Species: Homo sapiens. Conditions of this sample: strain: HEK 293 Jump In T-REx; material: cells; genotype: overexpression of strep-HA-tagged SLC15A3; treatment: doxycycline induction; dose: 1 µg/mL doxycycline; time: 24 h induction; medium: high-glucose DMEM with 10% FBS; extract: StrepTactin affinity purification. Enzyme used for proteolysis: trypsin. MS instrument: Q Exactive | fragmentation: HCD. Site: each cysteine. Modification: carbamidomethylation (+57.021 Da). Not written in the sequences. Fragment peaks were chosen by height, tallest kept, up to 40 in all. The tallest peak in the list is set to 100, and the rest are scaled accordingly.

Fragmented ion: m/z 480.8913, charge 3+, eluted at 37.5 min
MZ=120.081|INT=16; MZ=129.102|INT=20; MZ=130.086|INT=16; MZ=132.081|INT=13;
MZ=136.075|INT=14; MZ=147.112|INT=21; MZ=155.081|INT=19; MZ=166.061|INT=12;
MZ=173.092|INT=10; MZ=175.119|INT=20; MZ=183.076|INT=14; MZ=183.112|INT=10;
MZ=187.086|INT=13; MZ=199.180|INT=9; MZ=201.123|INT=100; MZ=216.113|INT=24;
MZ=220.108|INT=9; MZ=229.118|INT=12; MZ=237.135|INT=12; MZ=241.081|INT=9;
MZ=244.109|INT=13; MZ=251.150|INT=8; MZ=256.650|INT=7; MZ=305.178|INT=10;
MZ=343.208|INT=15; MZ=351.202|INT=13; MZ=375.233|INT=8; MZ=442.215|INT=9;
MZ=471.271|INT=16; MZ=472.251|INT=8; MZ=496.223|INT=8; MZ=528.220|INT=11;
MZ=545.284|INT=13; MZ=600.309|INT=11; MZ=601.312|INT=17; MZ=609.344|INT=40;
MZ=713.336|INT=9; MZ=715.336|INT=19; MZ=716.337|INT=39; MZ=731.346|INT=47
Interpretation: EAEEVNCPHLSR (confidence 90%)
Modifications: only the fixed ones | Chemical formula: C58H93N19O22S | Calculated monoisotopic mass: 1439.6463 Da | Intensity explained: 17% | Bonds covered: 5 of 11 | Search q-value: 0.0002 | Organism: Homo sapiens | Precursor neutral mass: 1439.652 Da
Fragment matches:
MZ=120.081|INT=16 n/a; MZ=129.102|INT=20 n/a; MZ=130.086|INT=16 n/a; MZ=132.081|INT=13 n/a;
MZ=136.075|INT=14 n/a; MZ=147.112|INT=21 n/a; MZ=155.081|INT=19 n/a; MZ=166.061|INT=12 n/a;
MZ=173.092|INT=10 a2+; MZ=175.119|INT=20 y1+; MZ=183.076|INT=14 b2-H2O+; MZ=183.112|INT=10 n/a;
MZ=187.086|INT=13 n/a; MZ=199.180|INT=9 n/a; MZ=201.123|INT=100 n/a; MZ=216.113|INT=24 n/a;
MZ=220.108|INT=9 n/a; MZ=229.118|INT=12 n/a; MZ=237.135|INT=12 n/a; MZ=241.081|INT=9 n/a;
MZ=244.109|INT=13 n/a; MZ=251.150|INT=8 n/a; MZ=256.650|INT=7 y4++; MZ=305.178|INT=10 y5++;
MZ=343.208|INT=15 n/a; MZ=351.202|INT=13 n/a; MZ=375.233|INT=8 y3+; MZ=442.215|INT=9 y7++;
MZ=471.271|INT=16 n/a; MZ=472.251|INT=8 n/a; MZ=496.223|INT=8 n/a; MZ=528.220|INT=11 n/a;
MZ=545.284|INT=13 n/a; MZ=600.309|INT=11 n/a; MZ=601.312|INT=17 n/a; MZ=609.344|INT=40 y5+;
MZ=713.336|INT=9 n/a; MZ=715.336|INT=19 n/a; MZ=716.337|INT=39 n/a; MZ=731.346|INT=47 n/a